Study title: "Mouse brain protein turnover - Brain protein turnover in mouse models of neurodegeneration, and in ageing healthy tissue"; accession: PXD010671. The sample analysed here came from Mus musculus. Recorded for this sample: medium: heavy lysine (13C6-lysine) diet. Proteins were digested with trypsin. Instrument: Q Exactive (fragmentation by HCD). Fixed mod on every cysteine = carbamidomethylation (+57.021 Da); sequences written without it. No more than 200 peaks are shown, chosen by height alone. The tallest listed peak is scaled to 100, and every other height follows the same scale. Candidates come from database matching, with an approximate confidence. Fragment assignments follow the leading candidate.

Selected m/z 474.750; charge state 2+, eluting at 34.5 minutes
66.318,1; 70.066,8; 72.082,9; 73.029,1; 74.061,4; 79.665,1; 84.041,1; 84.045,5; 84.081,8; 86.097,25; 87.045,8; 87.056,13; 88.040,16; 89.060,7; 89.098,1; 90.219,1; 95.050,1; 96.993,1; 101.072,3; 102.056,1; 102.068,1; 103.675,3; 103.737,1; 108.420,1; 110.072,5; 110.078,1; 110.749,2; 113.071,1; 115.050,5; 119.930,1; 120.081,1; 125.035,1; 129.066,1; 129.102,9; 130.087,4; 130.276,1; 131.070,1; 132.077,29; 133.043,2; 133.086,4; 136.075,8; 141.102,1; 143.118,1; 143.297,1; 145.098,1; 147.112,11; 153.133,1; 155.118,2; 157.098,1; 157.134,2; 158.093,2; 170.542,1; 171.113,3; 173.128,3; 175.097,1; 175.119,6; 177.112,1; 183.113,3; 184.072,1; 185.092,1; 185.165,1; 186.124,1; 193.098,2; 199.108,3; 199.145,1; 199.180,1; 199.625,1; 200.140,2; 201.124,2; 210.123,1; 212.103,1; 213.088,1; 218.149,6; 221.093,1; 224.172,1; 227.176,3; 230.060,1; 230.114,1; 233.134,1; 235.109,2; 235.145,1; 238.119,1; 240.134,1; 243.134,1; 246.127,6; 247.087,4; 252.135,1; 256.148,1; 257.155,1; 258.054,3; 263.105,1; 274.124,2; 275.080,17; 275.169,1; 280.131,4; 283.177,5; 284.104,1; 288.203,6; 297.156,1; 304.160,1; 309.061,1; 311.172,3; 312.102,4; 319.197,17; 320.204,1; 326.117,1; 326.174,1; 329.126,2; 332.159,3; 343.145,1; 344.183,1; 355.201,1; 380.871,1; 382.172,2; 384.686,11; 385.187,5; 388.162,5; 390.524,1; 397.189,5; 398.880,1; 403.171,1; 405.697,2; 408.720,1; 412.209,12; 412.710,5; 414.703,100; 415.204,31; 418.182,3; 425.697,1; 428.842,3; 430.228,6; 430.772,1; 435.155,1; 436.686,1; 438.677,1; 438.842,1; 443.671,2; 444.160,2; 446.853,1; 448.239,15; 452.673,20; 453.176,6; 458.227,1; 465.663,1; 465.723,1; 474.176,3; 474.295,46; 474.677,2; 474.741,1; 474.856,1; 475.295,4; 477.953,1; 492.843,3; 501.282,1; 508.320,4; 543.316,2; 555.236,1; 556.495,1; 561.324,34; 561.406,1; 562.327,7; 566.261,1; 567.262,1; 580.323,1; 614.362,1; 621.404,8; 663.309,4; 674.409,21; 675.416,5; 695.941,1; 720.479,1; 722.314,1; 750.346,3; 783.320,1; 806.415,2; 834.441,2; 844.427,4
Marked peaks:
y1 +K	147.112
y2 +A	218.149
y3 +T	319.197
y4 +E	448.239
y5 +L	561.324
y6 +L	674.409
y7 +C	834.441
b2 +NC	275.080
b3 +L	388.162
y1-18	129.102
y1-17	130.087
y2-18	200.140
y2-17	201.124
y4-18	430.228
y5-18	543.316
y7-18^2	408.720
b2-17	258.054
a1	87.056
a2	247.087
p^2	474.741
int LET	344.183
immonium T	74.061
immonium E-18	84.045
immonium K-17	84.081
immonium L/I	86.097
immonium E	102.056
immonium C(cam)	133.043
y5 iso1	562.327
y6 iso1	675.416
Interpretation: NCLLETAK
Conf.: high
Other candidates: n/a
Modified residues: only the fixed ones
Elemental formula: C39H69N11O14S
Monoisotopic mass: 947.4746 Da
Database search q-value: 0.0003
Protein's organism: Mus musculus
Precursor neutral mass: 947.485 Da
Stretches of unproven order: none